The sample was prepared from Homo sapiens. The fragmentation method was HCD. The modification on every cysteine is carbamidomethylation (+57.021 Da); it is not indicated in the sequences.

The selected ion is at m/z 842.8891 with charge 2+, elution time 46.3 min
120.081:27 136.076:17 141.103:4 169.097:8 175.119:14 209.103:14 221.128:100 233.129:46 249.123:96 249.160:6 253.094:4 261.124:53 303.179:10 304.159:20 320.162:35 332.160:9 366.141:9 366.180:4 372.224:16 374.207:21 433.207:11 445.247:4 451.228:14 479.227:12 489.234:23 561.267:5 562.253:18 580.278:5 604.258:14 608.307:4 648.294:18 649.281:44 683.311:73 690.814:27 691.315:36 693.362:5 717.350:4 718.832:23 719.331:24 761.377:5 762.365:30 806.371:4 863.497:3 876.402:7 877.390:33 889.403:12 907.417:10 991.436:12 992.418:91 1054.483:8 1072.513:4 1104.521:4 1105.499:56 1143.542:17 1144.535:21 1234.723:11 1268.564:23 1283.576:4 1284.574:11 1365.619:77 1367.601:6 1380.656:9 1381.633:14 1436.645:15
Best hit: TFAPYIDDLSEEQ[+0.9840]R, near certain
Chemical formula: C74H109N17O28
Calculated mass: 1683.7628 Da
Cleavages seen: 12 of 13
From protein: Reticulon-1 (RTN1, Q16799)
Position in protein: 259-272
Taxon: Homo sapiens
Neutral mass: 1683.764 Da
Residues whose order the peaks leave open: T1-F2
Fragment ions:
m/z 120.08: Imm-F
m/z 136.08: Imm-Y
m/z 141.10: int AP-CO
m/z 169.10: int AP
m/z 175.12: y1
m/z 221.13: a2
m/z 233.13: int PY-CO
m/z 249.12: b2
m/z 261.12: int PY
m/z 304.16: y2
m/z 320.16: b3
m/z 332.16: int APY
m/z 374.21: int PYI
m/z 433.21: y3
m/z 445.25: int APYI
m/z 479.23: int FAPY
m/z 489.23: int PYID
m/z 562.25: y4
m/z 580.28: b5
m/z 604.26: int PYIDD
m/z 649.28: y5
m/z 683.31: y11^2+
m/z 693.36: b6
m/z 717.35: int PYIDDL
m/z 718.83: y12^2+
m/z 719.33: y12^2+ 13C
m/z 762.37: y6
m/z 877.39: y7
m/z 992.42: y8
m/z 1105.50: y9
m/z 1268.56: y10
m/z 1365.62: y11
m/z 1381.63: b12
m/z 1436.65: y12